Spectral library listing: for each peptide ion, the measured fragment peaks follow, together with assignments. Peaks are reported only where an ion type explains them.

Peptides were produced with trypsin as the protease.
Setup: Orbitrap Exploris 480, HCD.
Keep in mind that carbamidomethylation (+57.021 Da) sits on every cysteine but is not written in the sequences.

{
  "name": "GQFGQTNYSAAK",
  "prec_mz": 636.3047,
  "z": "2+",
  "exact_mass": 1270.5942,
  "data": [[120.081, 30, "immonium F"], [129.102, 22, "y1-H2O"], [136.075, 8, "immonium Y"], [147.113, 25, "y1"], [158.093, 10, "a2"], [169.061, 42, "b2-NH3"], [186.087, 100, "b2"], [218.149, 15, "y2"], [333.152, 9, "b3"], [376.216, 13, "y4"], [539.279, 9, "y5"], [653.318, 12, "y6"], [754.372, 27, "y7"], [882.418, 10, "y8"], [922.433, 11, "y9-NH3"], [939.443, 38, "y9"], [1086.525, 35, "y10"]]
}
Estimated confidence: firm, 99%